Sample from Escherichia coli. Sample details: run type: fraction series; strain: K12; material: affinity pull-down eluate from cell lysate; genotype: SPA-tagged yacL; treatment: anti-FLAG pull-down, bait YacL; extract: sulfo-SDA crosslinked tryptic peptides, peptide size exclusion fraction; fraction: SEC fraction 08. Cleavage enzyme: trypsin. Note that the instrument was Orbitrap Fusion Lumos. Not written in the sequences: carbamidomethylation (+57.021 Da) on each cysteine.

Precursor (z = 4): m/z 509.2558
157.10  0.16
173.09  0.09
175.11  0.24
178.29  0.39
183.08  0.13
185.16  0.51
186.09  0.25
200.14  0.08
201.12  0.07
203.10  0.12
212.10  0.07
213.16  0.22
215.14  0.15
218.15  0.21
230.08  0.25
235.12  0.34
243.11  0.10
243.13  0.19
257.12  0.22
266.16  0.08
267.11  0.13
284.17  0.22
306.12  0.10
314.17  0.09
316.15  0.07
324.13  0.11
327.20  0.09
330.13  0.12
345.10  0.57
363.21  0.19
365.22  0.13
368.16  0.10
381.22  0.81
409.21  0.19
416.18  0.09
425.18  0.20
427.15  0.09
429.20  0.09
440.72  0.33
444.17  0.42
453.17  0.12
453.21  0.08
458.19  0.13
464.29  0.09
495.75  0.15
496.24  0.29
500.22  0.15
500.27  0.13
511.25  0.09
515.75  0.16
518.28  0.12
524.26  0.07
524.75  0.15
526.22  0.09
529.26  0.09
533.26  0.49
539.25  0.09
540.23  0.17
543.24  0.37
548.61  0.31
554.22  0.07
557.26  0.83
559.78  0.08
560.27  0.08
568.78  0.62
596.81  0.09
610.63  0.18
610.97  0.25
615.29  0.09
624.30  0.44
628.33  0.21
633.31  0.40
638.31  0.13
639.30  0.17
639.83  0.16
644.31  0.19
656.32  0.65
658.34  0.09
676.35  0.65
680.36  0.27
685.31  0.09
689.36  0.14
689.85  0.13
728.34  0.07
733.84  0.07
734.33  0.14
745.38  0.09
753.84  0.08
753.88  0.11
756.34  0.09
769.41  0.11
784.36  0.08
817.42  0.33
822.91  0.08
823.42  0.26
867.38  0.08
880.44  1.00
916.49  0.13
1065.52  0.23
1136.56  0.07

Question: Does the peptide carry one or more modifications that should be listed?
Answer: No, none to report.

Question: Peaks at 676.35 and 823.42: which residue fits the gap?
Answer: The residue mass of phenylalanine (F) is 147.07, which matches the gap of 147.07.

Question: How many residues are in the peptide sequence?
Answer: It has 19 residues.

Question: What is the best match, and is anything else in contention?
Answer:
- VINDDVIEAGQGFGTHPHK | secure

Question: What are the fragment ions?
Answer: 185.16 -> a2, 186.09 -> internal GQ, 213.16 -> b2, 215.14 -> internal IE-CO, 230.08 -> internal ND, 235.12 -> internal HP, 243.11 -> internal GQG, 243.13 -> internal IE, 257.12 -> internal AGQ, 266.16 -> y2-H2O, 284.17 -> y2, 314.17 -> internal IEA, 327.20 -> b3, 330.13 -> internal DDV, 345.10 -> internal NDD, 363.21 -> y3-H2O, 381.22 -> y3, 440.72 -> y8²⁺, 444.17 -> internal NDDV, 458.19 -> internal INDD, 495.75 -> y9-H2O²⁺, 496.24 -> y9-NH3²⁺, 500.27 -> y4-H2O, 518.28 -> y4, 524.26 -> y10-H2O²⁺, 524.75 -> y10-NH3²⁺, 529.26 -> a5, 533.26 -> y10²⁺, 539.25 -> b5-H2O, 540.23 -> b5-NH3, 557.26 -> b5, 559.78 -> y11-H2O²⁺, 560.27 -> y11-NH3²⁺, 568.78 -> y11²⁺, 624.30 -> y12-H2O²⁺, 628.33 -> a6, 633.31 -> y12²⁺, 638.31 -> b6-H2O, 639.30 -> b6-NH3, 656.32 -> b6, 658.34 -> y6-H2O, 676.35 -> y6, 689.85 -> y13²⁺, 769.41 -> b7, 823.42 -> y7, 880.44 -> y8, 1065.52 -> y10, 1136.56 -> y11

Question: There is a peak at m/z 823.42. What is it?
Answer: The peak at m/z 823.42 is assigned to y7, which represents the last 7 residues (FGTHPHK), charge 1+.

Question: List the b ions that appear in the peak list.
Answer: b2, b3, b5, b6 and b7.

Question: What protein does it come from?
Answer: Quercetin 2,3-dioxygenase (yhhW, P58116), residues 42 to 60.